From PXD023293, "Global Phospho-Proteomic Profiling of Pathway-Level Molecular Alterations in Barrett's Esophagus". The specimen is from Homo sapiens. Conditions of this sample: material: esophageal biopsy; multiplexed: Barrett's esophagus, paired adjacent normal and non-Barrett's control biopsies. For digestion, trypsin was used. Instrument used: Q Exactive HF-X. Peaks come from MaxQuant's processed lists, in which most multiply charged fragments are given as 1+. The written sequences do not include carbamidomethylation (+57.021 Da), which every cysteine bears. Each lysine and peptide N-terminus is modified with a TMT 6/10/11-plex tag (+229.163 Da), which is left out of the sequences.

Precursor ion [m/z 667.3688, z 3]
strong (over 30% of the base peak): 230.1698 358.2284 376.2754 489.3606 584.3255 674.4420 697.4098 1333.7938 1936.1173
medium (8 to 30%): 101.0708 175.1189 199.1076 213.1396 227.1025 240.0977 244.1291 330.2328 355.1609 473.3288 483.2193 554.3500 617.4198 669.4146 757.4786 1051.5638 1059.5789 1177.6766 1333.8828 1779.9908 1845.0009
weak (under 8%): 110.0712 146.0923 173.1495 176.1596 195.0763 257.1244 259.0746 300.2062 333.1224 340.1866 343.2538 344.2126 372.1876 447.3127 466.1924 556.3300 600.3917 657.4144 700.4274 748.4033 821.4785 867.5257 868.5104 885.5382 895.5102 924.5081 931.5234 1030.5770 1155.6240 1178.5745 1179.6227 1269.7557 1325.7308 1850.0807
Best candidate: QPELPEQQM(+15.99)GQLK
Probability correct: 0.99
Mods: oxidation on M9 | Chemical formula: C81[13C]8H148N20[15N]2O27S | Precursor mass error: +1.6 ppm | Matched intensity: 62% | Cleavages seen: 9 of 12 | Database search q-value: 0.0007 | Species: Homo sapiens | Neutral mass: 1999.085 Da
Peak annotations:
ion	m/z
Imm-Q	101.0708
internal PE-CO	199.1076
internal PE	227.1025
cleaved tag	230.1698
internal QQ	257.1244
a1	330.2328
internal QM(+15.99)G	333.1224
internal PEL	340.1866
internal PEQ	355.1609
b1	358.2284
y1	376.2754
internal PEQQ	483.2193
y2	489.3606
a3	556.3300
b3	584.3255
y3-NH3	600.3917
y3	617.4198
y4-NH3	657.4144
a4	669.4146
y4	674.4420
b4	697.4098
y5-CH4SO	757.4786
y5	821.4785
y6-CH4SO	885.5382
b7	1051.5638
b8	1179.6227